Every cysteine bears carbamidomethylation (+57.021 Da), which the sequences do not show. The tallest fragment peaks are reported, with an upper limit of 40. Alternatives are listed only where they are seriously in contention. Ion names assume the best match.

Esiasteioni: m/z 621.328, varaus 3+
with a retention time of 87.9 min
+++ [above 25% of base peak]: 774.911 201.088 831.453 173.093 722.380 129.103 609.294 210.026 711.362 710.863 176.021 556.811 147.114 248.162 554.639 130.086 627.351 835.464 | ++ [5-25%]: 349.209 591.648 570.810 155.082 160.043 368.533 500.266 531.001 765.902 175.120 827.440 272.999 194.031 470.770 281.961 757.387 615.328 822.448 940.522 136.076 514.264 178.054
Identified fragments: 147.114 (y1), 248.162 (y2), 349.209 (y3), 609.294 (y5), 722.380 (y6), 835.464 (y7), 710.863 (y12²⁺), 774.911 (y13²⁺), 831.453 (y14²⁺), 554.639 (y14³⁺), 201.088 (b2), 514.264 (b9²⁺), 570.810 (b10²⁺), 627.351 (b11²⁺), 757.387 (b13²⁺), 129.103 (y1-H2O), 130.086 (y1-NH3), 765.902 (y13-H2O²⁺), 822.448 (y14-H2O²⁺), 173.093 (a2), 615.328 (precursor-H2O³⁺), 711.362 (y12²⁺ iso1)
First choice: AEIKDRENALIMETTK
Reliability: 99%
PTMs: none | Share of listed intensity explained: 71% | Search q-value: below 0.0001 | Order not shown by the fragments: A1-E2, D5-A9, M12-E13

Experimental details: Proteolysis: trypsin. The peptides were measured on Q Exactive.